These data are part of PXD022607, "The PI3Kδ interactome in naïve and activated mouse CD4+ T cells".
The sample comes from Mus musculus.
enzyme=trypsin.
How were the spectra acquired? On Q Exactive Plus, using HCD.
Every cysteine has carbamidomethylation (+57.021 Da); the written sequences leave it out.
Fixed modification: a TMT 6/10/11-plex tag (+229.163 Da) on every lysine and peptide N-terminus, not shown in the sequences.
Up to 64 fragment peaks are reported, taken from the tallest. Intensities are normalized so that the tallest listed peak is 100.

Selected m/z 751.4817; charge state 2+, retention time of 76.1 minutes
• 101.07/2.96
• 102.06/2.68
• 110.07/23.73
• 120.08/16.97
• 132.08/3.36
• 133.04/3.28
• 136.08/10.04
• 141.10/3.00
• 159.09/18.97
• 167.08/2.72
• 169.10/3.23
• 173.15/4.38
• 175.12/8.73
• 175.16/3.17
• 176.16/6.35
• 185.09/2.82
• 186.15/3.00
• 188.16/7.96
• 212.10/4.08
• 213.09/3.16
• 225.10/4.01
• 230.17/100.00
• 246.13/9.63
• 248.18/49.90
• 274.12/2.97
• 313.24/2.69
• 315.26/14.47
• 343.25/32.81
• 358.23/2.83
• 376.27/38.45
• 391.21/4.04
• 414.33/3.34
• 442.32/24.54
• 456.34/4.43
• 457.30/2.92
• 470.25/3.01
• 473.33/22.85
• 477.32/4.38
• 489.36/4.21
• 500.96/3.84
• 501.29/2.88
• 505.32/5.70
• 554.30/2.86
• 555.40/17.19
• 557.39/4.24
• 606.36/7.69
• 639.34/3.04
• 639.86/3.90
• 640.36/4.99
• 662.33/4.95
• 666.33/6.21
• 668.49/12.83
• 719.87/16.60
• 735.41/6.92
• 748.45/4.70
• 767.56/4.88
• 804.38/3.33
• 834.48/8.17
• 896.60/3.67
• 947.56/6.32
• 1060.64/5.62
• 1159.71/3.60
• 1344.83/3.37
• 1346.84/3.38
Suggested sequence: LVILVETEK
Match confidence: 99%
Lower-ranked matches: none
Theoretical neutral mass: 1500.9533 Da; Error: -2.9 ppm; Matched intensity: 48%; Bonds covered: 8 of 8; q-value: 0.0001; Source protein: Phosphatidylinositol 3,4,5-trisphosphate 5-phosphatase 1 (Inpp5d, Q9ES52); Residues: 360-368; Residues the ladder does not order: none
Explained peaks:
• 101.07/2.96 ?
• 102.06/2.68 E immonium
• 110.07/23.73 ?
• 120.08/16.97 ?
• 132.08/3.36 ?
• 133.04/3.28 ?
• 136.08/10.04 ?
• 141.10/3.00 ?
• 159.09/18.97 ?
• 167.08/2.72 ?
• 169.10/3.23 ?
• 173.15/4.38 ?
• 175.12/8.73 ?
• 175.16/3.17 ?
• 176.16/6.35 ?
• 185.09/2.82 ?
• 186.15/3.00 ?
• 188.16/7.96 ?
• 212.10/4.08 ?
• 213.09/3.16 ?
• 225.10/4.01 ?
• 230.17/100.00 tag ion
• 246.13/9.63 ?
• 248.18/49.90 ?
• 274.12/2.97 ?
• 313.24/2.69 ?
• 315.26/14.47 a1
• 343.25/32.81 b1
• 358.23/2.83 ?
• 376.27/38.45 y1
• 391.21/4.04 ?
• 414.33/3.34 a2
• 442.32/24.54 b2
• 456.34/4.43 ?
• 457.30/2.92 ?
• 470.25/3.01 ?
• 473.33/22.85 ?
• 477.32/4.38 ?
• 489.36/4.21 ?
• 500.96/3.84 ?
• 501.29/2.88 ?
• 505.32/5.70 y2
• 554.30/2.86 ?
• 555.40/17.19 b3
• 557.39/4.24 ?
• 606.36/7.69 y3
• 639.34/3.04 ?
• 639.86/3.90 ?
• 640.36/4.99 ?
• 662.33/4.95 ?
• 666.33/6.21 ?
• 668.49/12.83 b4
• 719.87/16.60 ?
• 735.41/6.92 y4
• 748.45/4.70 ?
• 767.56/4.88 b5
• 804.38/3.33 ?
• 834.48/8.17 y5
• 896.60/3.67 b6
• 947.56/6.32 y6
• 1060.64/5.62 y7
• 1159.71/3.60 y8
• 1344.83/3.37 ?
• 1346.84/3.38 ?